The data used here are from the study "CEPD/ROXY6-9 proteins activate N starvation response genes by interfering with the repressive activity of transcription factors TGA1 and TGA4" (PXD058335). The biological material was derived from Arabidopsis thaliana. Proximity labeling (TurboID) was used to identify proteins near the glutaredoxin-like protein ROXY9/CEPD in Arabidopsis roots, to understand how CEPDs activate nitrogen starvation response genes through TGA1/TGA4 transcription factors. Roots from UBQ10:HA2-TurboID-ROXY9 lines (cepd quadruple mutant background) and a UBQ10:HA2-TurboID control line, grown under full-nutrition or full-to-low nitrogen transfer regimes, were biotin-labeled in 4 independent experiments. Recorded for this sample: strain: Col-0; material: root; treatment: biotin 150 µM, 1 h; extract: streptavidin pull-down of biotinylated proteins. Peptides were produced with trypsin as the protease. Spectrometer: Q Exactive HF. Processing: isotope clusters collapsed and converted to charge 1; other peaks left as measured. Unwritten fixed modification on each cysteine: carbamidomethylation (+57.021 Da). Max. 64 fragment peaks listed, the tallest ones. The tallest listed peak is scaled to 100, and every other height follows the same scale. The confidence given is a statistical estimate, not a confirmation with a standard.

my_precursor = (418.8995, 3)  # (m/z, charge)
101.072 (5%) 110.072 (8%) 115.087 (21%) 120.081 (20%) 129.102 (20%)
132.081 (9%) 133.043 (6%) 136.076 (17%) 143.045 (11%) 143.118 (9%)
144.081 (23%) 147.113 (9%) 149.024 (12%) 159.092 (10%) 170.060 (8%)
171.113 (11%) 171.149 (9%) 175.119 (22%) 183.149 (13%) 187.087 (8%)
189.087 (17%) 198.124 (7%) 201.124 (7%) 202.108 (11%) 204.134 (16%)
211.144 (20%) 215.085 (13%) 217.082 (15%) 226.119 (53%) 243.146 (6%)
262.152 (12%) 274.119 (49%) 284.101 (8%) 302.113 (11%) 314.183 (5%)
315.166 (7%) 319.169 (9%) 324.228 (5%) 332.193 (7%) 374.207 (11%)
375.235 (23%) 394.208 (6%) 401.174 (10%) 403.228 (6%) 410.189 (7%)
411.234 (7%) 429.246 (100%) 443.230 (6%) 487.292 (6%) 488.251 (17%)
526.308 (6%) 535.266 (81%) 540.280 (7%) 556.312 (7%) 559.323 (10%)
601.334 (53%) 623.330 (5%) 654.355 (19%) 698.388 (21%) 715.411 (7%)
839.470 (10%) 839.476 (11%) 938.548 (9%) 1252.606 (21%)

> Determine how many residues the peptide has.
Peptide length = 11 residues.

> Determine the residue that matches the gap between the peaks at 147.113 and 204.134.
The match is glycine (G): gap 57.021, residue mass 57.021.

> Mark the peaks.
[(147.11, "y(1) +K"), (204.13, "y(2) +G"), (332.19, "y(3) +Q"), (429.25, "y(4) +P"), (654.36, "y(6) +PQ"), (211.14, "b(2) +IP"), (324.23, "b(3) +L"), (487.29, "b(4) +Y"), (601.33, "b(5) +N"), (698.39, "b(6) +P"), (129.10, "y(1)-H2O"), (314.18, "y(3)-H2O"), (315.17, "y(3)-NH3"), (411.23, "y(4)-H2O"), (540.28, "y(5)-NH3"), (319.17, "y(6)-NH3^2"), (183.15, "a(2)"), (374.21, "internal-PLY"), (488.25, "internal-PLYN"), (101.07, "immonium Q"), (136.08, "immonium Y")]

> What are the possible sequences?
IPLYNPQPQGK
Est. probability: 99%

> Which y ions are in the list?
y1, y2, y3, y4 and y6.

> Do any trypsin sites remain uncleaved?
Count: 0.